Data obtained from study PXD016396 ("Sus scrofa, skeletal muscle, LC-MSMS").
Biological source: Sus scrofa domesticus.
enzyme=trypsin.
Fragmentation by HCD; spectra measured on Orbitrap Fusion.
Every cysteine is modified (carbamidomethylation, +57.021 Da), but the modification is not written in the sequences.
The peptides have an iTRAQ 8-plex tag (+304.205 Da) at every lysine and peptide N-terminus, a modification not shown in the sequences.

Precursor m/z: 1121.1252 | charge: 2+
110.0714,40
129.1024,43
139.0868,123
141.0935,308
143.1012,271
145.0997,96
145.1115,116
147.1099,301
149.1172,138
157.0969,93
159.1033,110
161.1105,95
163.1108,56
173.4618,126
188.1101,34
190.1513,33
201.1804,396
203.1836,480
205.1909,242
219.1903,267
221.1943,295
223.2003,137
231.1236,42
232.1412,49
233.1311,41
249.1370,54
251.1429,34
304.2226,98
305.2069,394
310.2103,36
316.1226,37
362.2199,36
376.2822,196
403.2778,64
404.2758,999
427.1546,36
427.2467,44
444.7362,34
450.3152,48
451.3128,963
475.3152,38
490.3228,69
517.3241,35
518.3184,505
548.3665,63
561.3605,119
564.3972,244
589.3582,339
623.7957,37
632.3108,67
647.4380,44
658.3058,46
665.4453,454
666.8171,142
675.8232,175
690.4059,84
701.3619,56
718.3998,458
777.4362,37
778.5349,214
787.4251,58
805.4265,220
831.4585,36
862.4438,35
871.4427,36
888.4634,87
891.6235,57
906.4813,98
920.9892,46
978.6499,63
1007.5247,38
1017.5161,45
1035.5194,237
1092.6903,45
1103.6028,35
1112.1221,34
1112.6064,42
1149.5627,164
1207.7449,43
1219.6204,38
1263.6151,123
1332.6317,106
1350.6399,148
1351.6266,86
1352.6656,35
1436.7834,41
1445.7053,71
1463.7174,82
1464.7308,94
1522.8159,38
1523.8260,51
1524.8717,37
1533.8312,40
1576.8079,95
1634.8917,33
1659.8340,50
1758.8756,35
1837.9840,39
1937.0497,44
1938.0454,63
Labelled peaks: y1 = 451.3128, y2 = 564.3972, y3 = 665.4453, y4 = 778.5349, y5 = 891.6235, y6 = 978.6499, y7 = 1092.6903, y11 = 1523.8260, y14 = 1837.9840, b1 = 404.2758, b2 = 518.3184, b3 = 589.3582, b4 = 718.3998, b5 = 805.4265, b6 = 906.4813, b7 = 1035.5194, b8 = 1149.5627, b9 = 1263.6151, b10 = 1350.6399, b11 = 1463.7174, b12 = 1576.8079, y3-H2O = 647.4380, y12-H2O = 1634.8917, b4-NH3 = 701.3619, b5-H2O = 787.4251, b6-H2O = 888.4634, b7-H2O = 1017.5161, b10-H2O = 1332.6317, b11-H2O = 1445.7053, b13-H2O = 1659.8340, a1 = 376.2822, a2 = 490.3228, a3 = 561.3605, a4 = 690.4059, a5 = 777.4362, a7 = 1007.5247, parent-H2O++ = 1112.1221, parent-NH3++ = 1112.6064, NNS internal = 316.1226, b11 isotope = 1464.7308
Best hit: VNAESTENNSLLTIK - 99%
PTMs: only the fixed ones; Elemental formula: C82[13C]14H165N25[15N]2O33; Calculated mass: 2240.2473 Da; Error: -5.1 ppm; Bonds covered: 14 of 14; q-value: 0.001; Precursor neutral mass: 2240.236 Da; Order not fixed by the main ion series: none